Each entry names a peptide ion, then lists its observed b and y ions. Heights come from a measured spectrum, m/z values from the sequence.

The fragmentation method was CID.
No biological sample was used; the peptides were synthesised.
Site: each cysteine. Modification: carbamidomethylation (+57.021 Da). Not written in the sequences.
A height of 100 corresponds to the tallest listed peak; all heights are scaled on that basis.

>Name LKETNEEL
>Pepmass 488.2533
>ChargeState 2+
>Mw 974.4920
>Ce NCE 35
Product m/z	Int.	ion
422.7060	100	b7^2+
844.4047	70	b7
390.1871	45	y3
431.7113	33	y7^2+
715.3621	33	b6
734.3203	32	y6
242.1863	26	b2
472.2766	26	b4
586.3195	17	b5
261.1445	11	y2
504.2300	9	y4
862.4153	9	y7
371.2289	8	b3
605.2777	7	y5
358.1847	6	b6^2+

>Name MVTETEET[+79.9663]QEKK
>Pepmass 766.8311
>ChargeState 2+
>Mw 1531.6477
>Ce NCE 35
Product m/z	Int.	ion
651.7767	100	y10^2+
1072.4558	44	y8
1302.5461	30	y10
1258.4545	25	b10
532.3090	23	y4
713.3229	22	y5
275.2078	18	y2
701.3109	13	y11^2+
691.2967	12	b6
404.2504	11	y3
842.3655	11	y6
461.2065	10	b4
536.7316	10	y8^2+
820.3393	10	b7
693.7784	9	b11^2+
971.4081	9	y7
231.1162	8	b2
332.1638	8	b3
1386.5494	7	b11
1201.4984	6	y9
562.2542	5	b5
1129.4119	5	b9
1001.3533	2	b8
601.2529	1	y9^2+

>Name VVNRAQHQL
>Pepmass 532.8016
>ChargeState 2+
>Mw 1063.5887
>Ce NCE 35
Product m/z	Int.	ion
467.2543	100	b8^2+
805.4427	62	b7
668.3839	34	b6
403.2250	22	b7^2+
397.2194	16	y3
866.4591	11	y7
260.1605	10	y2
433.7332	9	y7^2+
469.2881	8	b4
525.2780	7	y4
483.2674	6	y8^2+
596.3151	4	y5
199.1441	3	b2
540.3253	3	b5
752.4162	2	y6
376.7117	1	y6^2+

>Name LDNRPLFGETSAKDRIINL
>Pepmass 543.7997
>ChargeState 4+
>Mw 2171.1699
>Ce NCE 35
Product m/z	Int.	ion
687.0359	100	y18^3+
648.6935	32	y17^3+
658.8621	26	y12^2+
732.3963	20	y13^2+
681.0323	12	b18^3+
428.7374	8	b7^2+
643.0181	7	b17^3+
488.5999	6	y13^3+
565.8300	6	y10^2+
229.1183	4	b2
610.6793	4	y16^3+
709.3992	4	b6
355.2032	3	b6^2+
515.3062	3	y9^2+
605.3234	3	b16^3+
630.3513	3	y11^2+
499.2623	2	b4
521.7695	2	b9^2+
558.6456	2	y15^3+
567.6287	2	b15^3+
743.4410	2	y6
837.4647	2	y15^2+
420.5700	1	y11^3+
457.2481	1	b8^2+
628.4141	1	y5
651.3279	1	b12^2+